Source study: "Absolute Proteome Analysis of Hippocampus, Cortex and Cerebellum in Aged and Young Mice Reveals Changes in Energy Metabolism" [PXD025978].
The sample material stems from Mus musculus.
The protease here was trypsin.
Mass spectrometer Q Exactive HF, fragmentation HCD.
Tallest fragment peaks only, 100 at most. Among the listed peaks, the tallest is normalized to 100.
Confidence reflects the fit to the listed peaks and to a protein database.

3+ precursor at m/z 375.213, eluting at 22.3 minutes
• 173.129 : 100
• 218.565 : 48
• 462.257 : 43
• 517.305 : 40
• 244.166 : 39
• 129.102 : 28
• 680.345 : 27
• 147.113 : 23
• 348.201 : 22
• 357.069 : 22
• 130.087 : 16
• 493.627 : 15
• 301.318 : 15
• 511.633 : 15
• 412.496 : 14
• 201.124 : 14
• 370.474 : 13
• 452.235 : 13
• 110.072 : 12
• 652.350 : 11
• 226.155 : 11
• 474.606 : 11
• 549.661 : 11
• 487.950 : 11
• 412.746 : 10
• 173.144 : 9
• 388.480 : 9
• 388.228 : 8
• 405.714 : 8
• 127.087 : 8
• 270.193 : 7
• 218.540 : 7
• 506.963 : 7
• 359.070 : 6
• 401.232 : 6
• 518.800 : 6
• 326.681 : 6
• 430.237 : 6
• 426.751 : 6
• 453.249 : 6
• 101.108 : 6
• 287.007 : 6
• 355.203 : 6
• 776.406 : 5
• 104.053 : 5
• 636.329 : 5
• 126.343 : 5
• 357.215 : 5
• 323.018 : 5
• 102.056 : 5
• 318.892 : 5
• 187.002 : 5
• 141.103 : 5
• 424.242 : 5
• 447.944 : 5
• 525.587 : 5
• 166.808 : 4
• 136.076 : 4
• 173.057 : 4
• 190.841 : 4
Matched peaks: imm K = 101.108; imm H = 110.072; y1-H2O = 129.102; y1-NH3 = 130.087; y1 = 147.113; a2 = 173.129; b2 = 201.124; y2-H2O = 226.155; y2 = 244.166; y6^2 = 348.201; y7^2 = 405.714; GRTH internal = 452.235; y8-H2O^2 = 453.249; y8^2 = 462.257; y9^2 = 518.800
Proposed peptide: SLLDGRTHPK, 99%
Modified residues: none | Formula: C48H82N16O15 | Calculated mass: 1122.6146 Da | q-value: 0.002 | From protein: Neural cell adhesion molecule L1-like protein (Chl1, P70232) | Residues: 854-863 | Organism: Mus musculus | Precursor neutral mass: 1122.617 Da | Stretches of unproven order: G5-H8